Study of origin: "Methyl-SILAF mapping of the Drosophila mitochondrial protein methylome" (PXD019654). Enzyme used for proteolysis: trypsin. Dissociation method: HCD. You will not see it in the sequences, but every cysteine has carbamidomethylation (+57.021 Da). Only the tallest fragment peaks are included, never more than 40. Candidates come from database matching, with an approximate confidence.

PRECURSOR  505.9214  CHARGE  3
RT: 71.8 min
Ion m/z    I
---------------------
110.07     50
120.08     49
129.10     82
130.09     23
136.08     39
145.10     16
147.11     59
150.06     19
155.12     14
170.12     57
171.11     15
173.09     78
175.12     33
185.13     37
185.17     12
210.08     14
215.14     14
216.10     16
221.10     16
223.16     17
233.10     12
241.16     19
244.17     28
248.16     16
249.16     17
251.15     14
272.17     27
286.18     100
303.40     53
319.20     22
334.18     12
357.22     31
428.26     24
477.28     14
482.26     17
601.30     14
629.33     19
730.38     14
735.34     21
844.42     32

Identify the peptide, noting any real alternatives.
1. QAVTNSANTFYATK | 99%

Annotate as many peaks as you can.
* 147.11 = y1+
* 248.16 = y2+
* 319.20 = y3+
* 482.26 = y4+
* 629.33 = y5+
* 730.38 = y6+
* 844.42 = y7+
* 601.30 = b6+
* 129.10 = y1-H2O+
* 130.09 = y1-NH3+
* 120.08 = imm(F)
* 136.08 = imm(Y)

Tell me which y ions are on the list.
y1, y2, y3, y4, y5, y6 and y7.